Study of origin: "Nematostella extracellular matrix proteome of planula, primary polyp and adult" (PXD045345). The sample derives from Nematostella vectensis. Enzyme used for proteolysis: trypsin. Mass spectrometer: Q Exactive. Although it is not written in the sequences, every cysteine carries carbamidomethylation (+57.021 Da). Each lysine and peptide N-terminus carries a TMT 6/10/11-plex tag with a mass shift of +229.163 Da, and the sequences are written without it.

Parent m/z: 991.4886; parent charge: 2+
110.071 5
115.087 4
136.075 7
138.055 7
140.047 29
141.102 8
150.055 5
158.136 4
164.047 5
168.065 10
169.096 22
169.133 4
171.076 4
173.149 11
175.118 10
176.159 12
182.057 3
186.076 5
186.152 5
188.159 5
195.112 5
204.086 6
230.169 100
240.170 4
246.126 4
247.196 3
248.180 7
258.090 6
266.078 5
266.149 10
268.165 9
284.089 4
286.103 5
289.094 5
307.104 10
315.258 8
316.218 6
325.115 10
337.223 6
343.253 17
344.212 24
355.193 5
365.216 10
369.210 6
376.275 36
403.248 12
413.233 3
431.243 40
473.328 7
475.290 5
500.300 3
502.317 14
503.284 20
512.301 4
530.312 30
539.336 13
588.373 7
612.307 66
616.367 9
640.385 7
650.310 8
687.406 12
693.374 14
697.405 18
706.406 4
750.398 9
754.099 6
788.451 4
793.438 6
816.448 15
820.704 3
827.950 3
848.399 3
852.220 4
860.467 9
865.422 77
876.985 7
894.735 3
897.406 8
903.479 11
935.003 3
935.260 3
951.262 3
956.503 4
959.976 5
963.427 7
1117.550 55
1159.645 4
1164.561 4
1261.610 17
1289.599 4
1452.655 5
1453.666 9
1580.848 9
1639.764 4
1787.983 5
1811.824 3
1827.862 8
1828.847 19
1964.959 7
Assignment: NSVYGDPCYGTYK 0.99
Modified residues: only the fixed ones
Chemical formula: C83[13C]8H134N18[15N]2O27S
Calculated monoisotopic mass: 1980.9657 Da
Error: -1.5 ppm
Matched intensity: 44%
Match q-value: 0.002
Residues the ladder does not order: P7-C8
Marked peaks: 376.28 -> y1 | 539.34 -> y2 | 640.39 -> y3 | 697.41 -> y4 | 860.47 -> y5 | 1117.55 -> y7 | 1289.60 -> y9 | 1452.66 -> y10 | 344.21 -> b1 | 431.24 -> b2 | 530.31 -> b3 | 693.37 -> b4 | 750.40 -> b5 | 865.42 -> b6 | 413.23 -> b2-H2O | 512.30 -> b3-H2O | 848.40 -> b6-NH3 | 316.22 -> a1 | 403.25 -> a2 | 502.32 -> a3 | 136.08 -> Y immonium | 230.17 -> tag ion